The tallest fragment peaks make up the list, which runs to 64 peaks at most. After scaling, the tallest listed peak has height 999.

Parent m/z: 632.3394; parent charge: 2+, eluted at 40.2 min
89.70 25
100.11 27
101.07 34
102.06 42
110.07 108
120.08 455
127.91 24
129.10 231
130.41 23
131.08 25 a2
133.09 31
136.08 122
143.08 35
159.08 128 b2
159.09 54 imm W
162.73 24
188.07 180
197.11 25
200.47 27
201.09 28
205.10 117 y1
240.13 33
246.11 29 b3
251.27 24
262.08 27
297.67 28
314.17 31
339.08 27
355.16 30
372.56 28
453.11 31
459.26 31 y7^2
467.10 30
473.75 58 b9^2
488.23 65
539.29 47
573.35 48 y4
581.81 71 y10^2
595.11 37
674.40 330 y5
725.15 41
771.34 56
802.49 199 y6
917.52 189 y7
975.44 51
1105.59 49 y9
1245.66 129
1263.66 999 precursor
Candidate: TGSTDKTVRLW
Assignment confidence: very strong
Mods: none
Formula: C55H90N16O18
Theoretical neutral mass: 1262.6619 Da
Precursor mass error: +1.9 ppm
Matched intensity: 52%
Cleavages seen: 9 of 10
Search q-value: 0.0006
Protein match: TAF5-like RNA polymerase II p300/CBP-associated factor-associated factor 65 kDa subunit 5L (TAF5L, O75529)
Species: Homo sapiens
Observed mass: 1262.664 Da
Order not fixed by the main ion series: V8-R9

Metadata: Derived from Homo sapiens. Protease digestion: not performed. Tandem mass spectra were obtained on Q Exactive HF.